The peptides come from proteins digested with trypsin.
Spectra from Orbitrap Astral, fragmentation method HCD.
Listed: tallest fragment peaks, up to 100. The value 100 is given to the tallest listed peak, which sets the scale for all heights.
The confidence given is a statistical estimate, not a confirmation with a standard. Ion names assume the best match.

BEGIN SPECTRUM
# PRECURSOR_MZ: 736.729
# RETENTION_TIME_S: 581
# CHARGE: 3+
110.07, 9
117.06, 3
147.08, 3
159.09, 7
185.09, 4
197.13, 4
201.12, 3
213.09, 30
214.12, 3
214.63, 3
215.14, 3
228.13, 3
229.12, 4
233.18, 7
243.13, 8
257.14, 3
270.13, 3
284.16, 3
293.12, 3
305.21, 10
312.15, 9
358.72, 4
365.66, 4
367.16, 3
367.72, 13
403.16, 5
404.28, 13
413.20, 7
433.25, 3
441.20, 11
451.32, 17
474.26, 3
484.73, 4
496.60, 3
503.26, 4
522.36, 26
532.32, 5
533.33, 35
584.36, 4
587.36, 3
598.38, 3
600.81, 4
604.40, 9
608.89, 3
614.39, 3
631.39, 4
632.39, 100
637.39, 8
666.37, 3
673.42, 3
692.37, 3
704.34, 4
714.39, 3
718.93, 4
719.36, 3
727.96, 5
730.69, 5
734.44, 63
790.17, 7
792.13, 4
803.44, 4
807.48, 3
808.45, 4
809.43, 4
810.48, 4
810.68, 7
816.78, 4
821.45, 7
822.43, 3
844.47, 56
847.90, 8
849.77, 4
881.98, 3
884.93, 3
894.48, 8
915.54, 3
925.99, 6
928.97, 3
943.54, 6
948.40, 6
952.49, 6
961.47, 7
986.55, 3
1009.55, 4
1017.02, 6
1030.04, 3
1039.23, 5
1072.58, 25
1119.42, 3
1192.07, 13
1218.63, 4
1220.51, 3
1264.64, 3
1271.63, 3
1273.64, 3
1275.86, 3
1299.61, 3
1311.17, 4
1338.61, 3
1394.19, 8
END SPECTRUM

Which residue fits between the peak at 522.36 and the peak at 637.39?
The step is 115.03; aspartate (D) has residue mass 115.03 and matches it.

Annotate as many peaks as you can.
185.09 = PD-CO internal, 197.13 = VP internal, 201.12 = EV-CO internal, 213.09 = PD internal, 215.14 = EL-CO internal, 229.12 = EV internal, 243.13 = EL internal, 305.21 = tag ion, 312.15 = VPD internal, 358.72 = y4-H2O++, 367.72 = y4++, 403.16 = LEC[Carbamidomethyl] internal, 404.28 = b1, 441.20 = EVPD internal, 451.32 = y1, 522.36 = y2, 533.33 = b2, 604.40 = a3, 614.39 = b3-H2O, 632.39 = b3, 637.39 = y3, 734.44 = y4, 844.47 = b5, 915.54 = a6, 943.54 = b6, 1072.58 = b7

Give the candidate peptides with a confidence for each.
- [TMTpro]-VEVPDVELEC[Carbamidomethyl]PDAK[TMTpro] (confidence 99%)

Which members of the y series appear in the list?
y1, y2, y3 and y4.